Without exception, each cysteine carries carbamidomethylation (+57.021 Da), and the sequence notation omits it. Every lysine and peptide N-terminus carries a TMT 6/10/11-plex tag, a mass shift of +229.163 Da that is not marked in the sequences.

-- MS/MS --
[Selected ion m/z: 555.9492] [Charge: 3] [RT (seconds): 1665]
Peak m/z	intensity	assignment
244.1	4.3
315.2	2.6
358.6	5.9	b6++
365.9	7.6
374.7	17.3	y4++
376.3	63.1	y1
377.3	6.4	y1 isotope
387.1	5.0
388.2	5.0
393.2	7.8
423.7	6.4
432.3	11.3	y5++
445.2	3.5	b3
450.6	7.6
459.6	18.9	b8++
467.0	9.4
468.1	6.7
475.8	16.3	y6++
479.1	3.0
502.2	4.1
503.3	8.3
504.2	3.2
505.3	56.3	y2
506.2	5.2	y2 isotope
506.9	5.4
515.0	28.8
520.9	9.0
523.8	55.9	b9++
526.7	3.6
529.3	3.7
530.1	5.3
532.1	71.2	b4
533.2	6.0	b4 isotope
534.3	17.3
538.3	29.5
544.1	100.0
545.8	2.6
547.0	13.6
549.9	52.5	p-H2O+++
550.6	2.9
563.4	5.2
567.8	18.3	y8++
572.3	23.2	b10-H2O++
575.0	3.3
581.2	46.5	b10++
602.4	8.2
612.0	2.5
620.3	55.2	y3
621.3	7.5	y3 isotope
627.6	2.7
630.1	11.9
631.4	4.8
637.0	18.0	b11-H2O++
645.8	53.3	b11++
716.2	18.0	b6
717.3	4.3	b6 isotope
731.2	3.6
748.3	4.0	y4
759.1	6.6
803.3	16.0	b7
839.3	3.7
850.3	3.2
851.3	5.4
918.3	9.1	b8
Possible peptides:
1) SAGSPSSDQDEK (prob. 99%)
PTMs: only the fixed ones
Backbone bonds with an ion: 8 of 11
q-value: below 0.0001
Protein: Protein PRRC2C (Prrc2c, Q3TLH4)
Residues: 186-197
Species: Mus musculus
Precursor neutral mass: 1664.826 Da
Stretches of unproven order: S1-G3, P5-S6

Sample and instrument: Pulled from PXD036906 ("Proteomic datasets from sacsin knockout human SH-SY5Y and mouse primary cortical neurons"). The sample material stems from Mus musculus. enzyme=trypsin. Fragmentation was carried out by CID. Fragment m/z values are accurate only to about 0.5.